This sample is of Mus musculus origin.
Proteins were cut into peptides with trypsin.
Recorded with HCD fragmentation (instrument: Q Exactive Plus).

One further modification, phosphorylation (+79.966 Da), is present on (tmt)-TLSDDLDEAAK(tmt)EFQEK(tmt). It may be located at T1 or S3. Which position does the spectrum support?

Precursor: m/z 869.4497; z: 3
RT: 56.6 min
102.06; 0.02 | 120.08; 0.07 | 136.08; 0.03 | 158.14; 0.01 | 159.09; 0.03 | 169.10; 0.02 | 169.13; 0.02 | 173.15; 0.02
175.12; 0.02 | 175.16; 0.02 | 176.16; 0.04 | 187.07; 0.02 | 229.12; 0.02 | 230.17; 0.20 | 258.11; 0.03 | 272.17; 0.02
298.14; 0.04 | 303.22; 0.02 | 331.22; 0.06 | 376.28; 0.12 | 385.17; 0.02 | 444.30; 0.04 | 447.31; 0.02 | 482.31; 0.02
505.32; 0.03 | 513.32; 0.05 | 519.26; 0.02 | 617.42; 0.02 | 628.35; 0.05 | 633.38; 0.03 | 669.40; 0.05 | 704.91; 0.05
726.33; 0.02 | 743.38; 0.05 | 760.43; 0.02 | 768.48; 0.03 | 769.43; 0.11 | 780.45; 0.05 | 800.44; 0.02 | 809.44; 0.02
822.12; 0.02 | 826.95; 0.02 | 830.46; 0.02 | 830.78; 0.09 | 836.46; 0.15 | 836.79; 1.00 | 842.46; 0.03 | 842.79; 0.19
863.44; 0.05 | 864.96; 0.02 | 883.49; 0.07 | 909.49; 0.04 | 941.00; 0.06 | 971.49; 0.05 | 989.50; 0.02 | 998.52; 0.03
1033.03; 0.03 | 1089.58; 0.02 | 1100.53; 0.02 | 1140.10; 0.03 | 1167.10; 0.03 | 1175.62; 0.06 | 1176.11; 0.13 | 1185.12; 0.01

It is S3, and not T1, that fits b1 at 331.22 and b2 at 444.30. The modification sits at S3, so the peptide is (tmt)-TLS(ph)DDLDEAAK(tmt)EFQEK(tmt).

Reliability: 99%
Ions assigned: 376.28: y1, 505.32: y2, 633.38: y3, 780.45: y4, 909.49: y5, 704.91: y8++, 769.43: y9++, 826.95: y10++, 883.49: y11++, 941.00: y12++, 998.52: y13++, 331.22: b1, 444.30: b2, 726.33: b4, 760.43: y9-H2O++, 989.50: y13-H2O++, 1033.03: y14-H3PO4++, 1089.58: y15-H3PO4++, 513.32: b3-H3PO4, 628.35: b4-H3PO4, 743.38: b5-H3PO4, 971.49: b7-H3PO4, 1100.53: b8-H3PO4, 800.44: b11-H3PO4++, 864.96: b12-H3PO4++, 303.22: a1, 836.79: precursor-H3PO4+++, 863.44: precursor-H2O+++, 229.12: int(DL), 258.11: int(QE), 102.06: imm(E), 120.08: imm(F), 230.17: tag ion